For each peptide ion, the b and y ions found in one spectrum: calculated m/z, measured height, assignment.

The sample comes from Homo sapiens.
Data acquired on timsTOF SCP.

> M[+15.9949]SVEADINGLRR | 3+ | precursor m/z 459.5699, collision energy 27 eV
(364.730,0.33) (y6++)
(422.243,0.31) (y7++)
(457.762,0.66) (y8++)
(522.283,1.00) (y9++)
(571.817,0.30) (y10++)
(615.333,0.40) (y11++)
(615.369,0.22) (y5)
(649.250,0.35) (b6)
(843.480,0.15) (y7)
(914.517,0.47) (y8)
(1043.559,0.04) (y9)

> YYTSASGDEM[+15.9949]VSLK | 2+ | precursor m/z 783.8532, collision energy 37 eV
(327.134,0.70) (b2)
(593.333,1.00) (y5)
(722.375,0.56) (y6)
(730.304,0.39) (b7)
(894.424,0.41) (y8)
(981.456,0.34) (y9)
(1139.525,0.17) (y11)
(1240.573,0.55) (y12)
(1403.636,0.92) (y13)

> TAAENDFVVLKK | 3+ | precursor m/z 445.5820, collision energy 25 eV
(275.208,0.27) (y2)
(373.172,0.61) (b4)
(388.292,0.83) (y3)
(487.215,0.55) (b5)
(487.360,0.26) (y4)
(581.827,0.66) (y10++)
(586.429,0.22) (y5)
(594.817,0.61) (b11++)
(602.242,0.49) (b6)
(617.346,1.00) (y11++)
(733.497,0.33) (y6)
(749.310,0.53) (b7)
(848.524,0.33) (y7)
(962.567,0.46) (y8)
(1091.609,0.34) (y9)

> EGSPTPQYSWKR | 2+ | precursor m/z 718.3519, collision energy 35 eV
(274.103,0.39) (b3)
(303.214,0.29) (y2)
(472.204,1.00) (b5)
(489.293,0.32) (y3)
(576.325,0.45) (y4)
(697.315,0.48) (b7)
(739.389,0.29) (y5)
(860.378,0.34) (b8)
(867.447,0.45) (y6)
(964.500,0.10) (y7)
(1065.548,0.50) (y8)
(1162.600,0.19) (y9)

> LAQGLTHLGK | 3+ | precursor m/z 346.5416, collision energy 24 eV
(317.218,0.94) (y3)
(363.219,1.00) (y7++)
(454.277,0.69) (y4)
(555.325,0.60) (y5)
(668.409,0.43) (y6)
(721.399,0.15) (b7)
(725.430,0.43) (y7)

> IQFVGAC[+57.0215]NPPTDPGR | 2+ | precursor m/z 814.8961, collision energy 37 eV
(232.140,0.64) (y2)
(242.150,0.45) (b2)
(329.193,1.00) (y3)
(389.218,0.92) (b3)
(444.220,0.55) (y4)
(488.287,0.64) (b4)
(545.308,0.60) (b5)
(616.345,0.44) (b6)
(642.321,0.63) (y6)
(739.373,0.83) (y7)
(776.376,0.40) (b7)
(853.416,0.63) (y8)
(890.419,0.44) (b8)
(1013.447,0.30) (y9)
(1084.524,0.21) (b10)
(1141.505,0.57) (y11)
(1240.574,0.35) (y12)

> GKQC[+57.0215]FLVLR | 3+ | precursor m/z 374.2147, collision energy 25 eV
(288.203,0.44) (y2)
(387.271,0.54) (y3)
(474.213,1.00) (b4)
(500.355,0.13) (y4)
(621.281,0.44) (b5)
(647.424,0.33) (y5)

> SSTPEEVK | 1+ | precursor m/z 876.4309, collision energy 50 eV
(375.224,0.78) (y3)
(502.214,0.15) (b5)
(601.319,1.00) (y5)
(631.257,0.66) (b6)
(702.367,0.69) (y6)
(730.325,0.53) (b7)
(789.399,0.73) (y7)